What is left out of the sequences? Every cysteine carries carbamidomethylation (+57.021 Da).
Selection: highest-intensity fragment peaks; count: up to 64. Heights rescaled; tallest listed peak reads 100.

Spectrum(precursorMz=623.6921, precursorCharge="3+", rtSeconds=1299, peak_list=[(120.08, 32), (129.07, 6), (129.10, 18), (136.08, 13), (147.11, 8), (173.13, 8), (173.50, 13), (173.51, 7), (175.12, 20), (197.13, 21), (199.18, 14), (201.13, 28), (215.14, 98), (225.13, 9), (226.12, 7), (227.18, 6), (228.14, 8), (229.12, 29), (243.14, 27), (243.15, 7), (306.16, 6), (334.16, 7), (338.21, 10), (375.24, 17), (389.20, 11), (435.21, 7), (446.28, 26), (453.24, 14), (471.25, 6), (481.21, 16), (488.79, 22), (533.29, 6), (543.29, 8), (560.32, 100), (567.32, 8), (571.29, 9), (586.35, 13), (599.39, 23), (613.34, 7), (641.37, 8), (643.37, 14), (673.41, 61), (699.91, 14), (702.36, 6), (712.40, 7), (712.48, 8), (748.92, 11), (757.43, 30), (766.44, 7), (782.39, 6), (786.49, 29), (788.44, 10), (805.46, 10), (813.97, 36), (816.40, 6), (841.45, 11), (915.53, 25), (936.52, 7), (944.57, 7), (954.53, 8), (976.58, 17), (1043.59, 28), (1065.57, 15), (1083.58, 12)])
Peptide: EILDLNKQELINASIR, 0.99
Monoisotopic mass: 1868.0367 Da
Mass error: +9.5 ppm
Intensity explained: 70%
Bond coverage: 13 of 15
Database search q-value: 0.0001
Protein: Acetyl-CoA carboxylase (ACC1, Q00955)
Position in protein: 1244-1259
Protein's organism: Saccharomyces cerevisiae
Annotated peaks: 173.13 int SI-CO | 175.12 y(1) | 199.18 int IL-CO | 201.13 int SI | 215.14 a(2) | 225.13 b(2)-H2O | 227.18 int IL | 228.14 int LN | 229.12 int LD | 243.14 b(2) | 243.15 int NK | 338.21 b(3)-H2O | 375.24 y(3) | 446.28 y(4) | 453.24 b(4)-H2O | 471.25 b(4) | 533.29 b(9)-H2O²⁺ | 543.29 y(5)-NH3 | 560.32 y(5) | 586.35 y(10)²⁺ | 643.37 y(11)²⁺ | 673.41 y(6) | 699.91 y(12)²⁺ | 712.40 b(12)²⁺ | 748.92 y(13)-NH3²⁺ | 757.43 y(13)²⁺ | 786.49 y(7) | 805.46 y(14)-NH3²⁺ | 813.97 y(14)²⁺ | 915.53 y(8) | 936.52 b(8)-H2O | 954.53 b(8) | 1043.59 y(9) | 1065.57 b(9)-H2O | 1083.58 b(9)

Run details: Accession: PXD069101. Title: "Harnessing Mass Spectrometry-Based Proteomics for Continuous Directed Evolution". Sample from Saccharomyces cerevisiae. Conditions of this sample: method: nano C18 LC, Orbitrap Fusion DDA, label-free. Digestion was done with trypsin. Peptides were fragmented with HCD.